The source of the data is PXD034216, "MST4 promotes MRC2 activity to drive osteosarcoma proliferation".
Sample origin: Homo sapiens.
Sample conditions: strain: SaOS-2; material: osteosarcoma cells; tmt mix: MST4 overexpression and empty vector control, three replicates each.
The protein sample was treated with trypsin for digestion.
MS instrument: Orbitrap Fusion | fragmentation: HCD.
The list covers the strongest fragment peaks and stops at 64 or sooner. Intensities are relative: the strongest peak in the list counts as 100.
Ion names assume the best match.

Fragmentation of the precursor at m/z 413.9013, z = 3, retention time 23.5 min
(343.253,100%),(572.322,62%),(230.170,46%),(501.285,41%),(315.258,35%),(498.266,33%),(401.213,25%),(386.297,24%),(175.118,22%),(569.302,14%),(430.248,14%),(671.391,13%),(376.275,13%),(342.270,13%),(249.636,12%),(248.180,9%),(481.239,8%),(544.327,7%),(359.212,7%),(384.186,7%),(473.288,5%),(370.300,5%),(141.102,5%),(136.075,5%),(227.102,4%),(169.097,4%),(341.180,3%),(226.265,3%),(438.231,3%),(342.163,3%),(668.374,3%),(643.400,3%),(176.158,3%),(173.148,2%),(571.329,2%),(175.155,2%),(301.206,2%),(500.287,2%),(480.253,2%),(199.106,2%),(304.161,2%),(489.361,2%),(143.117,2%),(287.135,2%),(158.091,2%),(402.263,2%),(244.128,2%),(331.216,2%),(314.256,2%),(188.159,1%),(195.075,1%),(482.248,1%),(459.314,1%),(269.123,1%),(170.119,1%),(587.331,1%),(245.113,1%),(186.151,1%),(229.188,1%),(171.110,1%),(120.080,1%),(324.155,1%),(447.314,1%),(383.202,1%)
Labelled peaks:
141.102 internal AP-CO
158.091 y1-NH3
169.097 internal AP
175.118 y1
199.106 internal PE-CO
227.102 internal PE
230.170 whole tag
249.636 y4++
287.135 y2-NH3
304.161 y2
324.155 internal PPE
331.216 a1
359.212 b1
383.202 y3-H2O
384.186 y3-NH3
401.213 y3
430.248 b2
473.288 a3
480.253 y4-H2O
481.239 y4-NH3
498.266 y4
501.285 b3
544.327 a4
569.302 y5
572.322 b4
643.400 a5
668.374 y6
671.391 b5
Proposed peptides:
- [+229.1629]-EAAAVAPPER | 99%
Chemical formula: C51[13C]4H91N14[15N]O17; Mass error: -0.1 ppm; Share of listed intensity explained: 58%; Cleavages seen: 9 of 9; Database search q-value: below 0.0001; Source protein: Neurabin-2 (PPP1R9B, Q96SB3); Residues: 355-364; Protein's organism: Homo sapiens; Precursor neutral mass: 1238.682 Da; Residues whose order the peaks leave open: none